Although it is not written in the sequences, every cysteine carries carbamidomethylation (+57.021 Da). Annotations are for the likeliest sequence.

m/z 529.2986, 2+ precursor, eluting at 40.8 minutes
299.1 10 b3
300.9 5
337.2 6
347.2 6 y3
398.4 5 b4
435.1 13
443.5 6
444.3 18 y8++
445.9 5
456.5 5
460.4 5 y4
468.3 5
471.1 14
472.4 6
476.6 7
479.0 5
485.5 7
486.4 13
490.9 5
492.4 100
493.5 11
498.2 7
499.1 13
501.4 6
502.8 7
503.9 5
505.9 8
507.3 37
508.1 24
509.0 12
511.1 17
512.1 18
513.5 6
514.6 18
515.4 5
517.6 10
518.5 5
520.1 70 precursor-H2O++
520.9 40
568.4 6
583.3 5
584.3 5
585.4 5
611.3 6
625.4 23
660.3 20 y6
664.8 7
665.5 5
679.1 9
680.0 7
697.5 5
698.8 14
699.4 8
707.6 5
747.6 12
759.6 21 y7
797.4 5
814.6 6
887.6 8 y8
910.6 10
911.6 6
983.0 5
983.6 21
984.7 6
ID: VAQVEALEAK
Match confidence: 98%
Other candidates: none close
Modifications: none
Calculated monoisotopic mass: 1056.5815 Da
Share of listed intensity explained: 21%
Bonds covered: 5 of 9
Order not fixed by the main ion series: V1-A2, E5-A6, E8-K10

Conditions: Sample species: Bacillus subtilis subsp. subtilis str. 168. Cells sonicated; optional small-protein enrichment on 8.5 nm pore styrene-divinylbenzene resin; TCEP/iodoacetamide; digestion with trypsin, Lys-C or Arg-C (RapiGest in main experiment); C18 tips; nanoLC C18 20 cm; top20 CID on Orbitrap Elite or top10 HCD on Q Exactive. Cleavage enzyme: trypsin. Fragmentation type: CID. Fragment tolerance: 0.5 m/z.